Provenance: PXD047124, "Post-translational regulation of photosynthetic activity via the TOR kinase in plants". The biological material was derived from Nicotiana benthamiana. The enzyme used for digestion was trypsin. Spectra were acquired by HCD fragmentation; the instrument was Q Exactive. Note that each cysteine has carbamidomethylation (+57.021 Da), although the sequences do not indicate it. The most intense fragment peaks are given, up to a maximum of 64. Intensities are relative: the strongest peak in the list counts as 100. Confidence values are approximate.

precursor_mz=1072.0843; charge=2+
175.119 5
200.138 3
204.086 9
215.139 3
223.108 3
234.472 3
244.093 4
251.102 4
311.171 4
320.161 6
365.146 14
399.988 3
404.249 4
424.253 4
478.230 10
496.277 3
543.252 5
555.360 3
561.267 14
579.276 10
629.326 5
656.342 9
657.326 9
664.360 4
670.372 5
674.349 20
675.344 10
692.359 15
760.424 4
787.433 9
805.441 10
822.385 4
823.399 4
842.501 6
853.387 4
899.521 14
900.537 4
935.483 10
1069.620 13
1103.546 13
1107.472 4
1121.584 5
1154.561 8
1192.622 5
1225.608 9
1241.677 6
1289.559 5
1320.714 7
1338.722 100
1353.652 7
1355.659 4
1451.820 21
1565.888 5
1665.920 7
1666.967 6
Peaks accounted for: 404.249 [y4] | 842.501 [y8] | 899.521 [y9 +G] | 1069.620 [y11 +GI] | 1241.677 [y13 +GD] | 1338.722 [y14 +P] | 1451.820 [y15 +L] | 1665.920 [y17 +TL] | 251.102 [b2 +SY] | 365.146 [b3 +N] | 478.230 [b4 +I] | 579.276 [b5 +T] | 692.359 [b6 +L] | 805.441 [b7 +L] | 200.138 [y2-H2O] | 1320.714 [y14-H2O] | 561.267 [b5-H2O] | 674.349 [b6-H2O] | 675.344 [b6-NH3] | 787.433 [b7-H2O] | 223.108 [a2] | 215.139 [internal-IT]
Interpretation: SYNITLLPGDGIGPEVISVAK
Posterior probability: 99%
Mods: none
Monoisotopic mass: 2142.1572 Da
Error: -1.5 ppm
Bond coverage: 11 of 20
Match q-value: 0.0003
Measured neutral mass: 2142.154 Da